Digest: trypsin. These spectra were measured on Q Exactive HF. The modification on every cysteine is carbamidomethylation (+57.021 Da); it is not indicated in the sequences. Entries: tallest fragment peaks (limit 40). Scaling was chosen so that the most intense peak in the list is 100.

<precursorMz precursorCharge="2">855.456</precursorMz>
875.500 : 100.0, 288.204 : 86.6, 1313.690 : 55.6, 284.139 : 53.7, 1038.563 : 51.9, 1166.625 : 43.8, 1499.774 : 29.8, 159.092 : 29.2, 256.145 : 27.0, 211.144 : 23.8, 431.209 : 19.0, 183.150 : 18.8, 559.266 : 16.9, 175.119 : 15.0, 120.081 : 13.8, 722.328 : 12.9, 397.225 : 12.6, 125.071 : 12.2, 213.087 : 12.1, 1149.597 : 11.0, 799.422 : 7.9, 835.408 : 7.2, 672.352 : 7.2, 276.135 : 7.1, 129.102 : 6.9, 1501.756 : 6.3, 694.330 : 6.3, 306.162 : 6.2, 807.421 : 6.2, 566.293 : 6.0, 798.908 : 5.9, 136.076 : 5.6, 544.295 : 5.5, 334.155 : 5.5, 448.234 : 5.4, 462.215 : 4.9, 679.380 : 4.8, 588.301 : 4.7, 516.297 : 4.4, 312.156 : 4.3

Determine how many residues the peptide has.
Number of residues: 13.

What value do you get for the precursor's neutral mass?
It is 1708.897 Da, since (m/z − 1.00728) × 2 gives that value.

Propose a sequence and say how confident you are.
{"IPWFQYPVIYDIR": "99%"}

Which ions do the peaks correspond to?
120.081	imm F
136.076	imm Y
159.092	imm W
175.119	y1
183.150	a2
211.144	b2
256.145	int PW-CO
276.135	int FQ
284.139	int PW
288.204	y2
306.162	int WF-CO
334.155	int WF
397.225	b3
431.209	int PWF
462.215	int WFQ
516.297	a4
544.295	b4
559.266	int PWFQ
566.293	y4
588.301	int PVIYD
672.352	b5
679.380	y5
722.328	int PWFQY
798.908	y12^2
807.421	a6
835.408	b6
875.500	y7
1038.563	y8
1149.597	y9-NH3
1166.625	y9
1313.690	y10
1499.774	y11

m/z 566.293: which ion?
m/z 566.293 = y4; the last 4 residues (YDIR), charge 1+.

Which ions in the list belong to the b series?
b2, b3, b4, b5 and b6.

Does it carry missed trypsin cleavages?
None.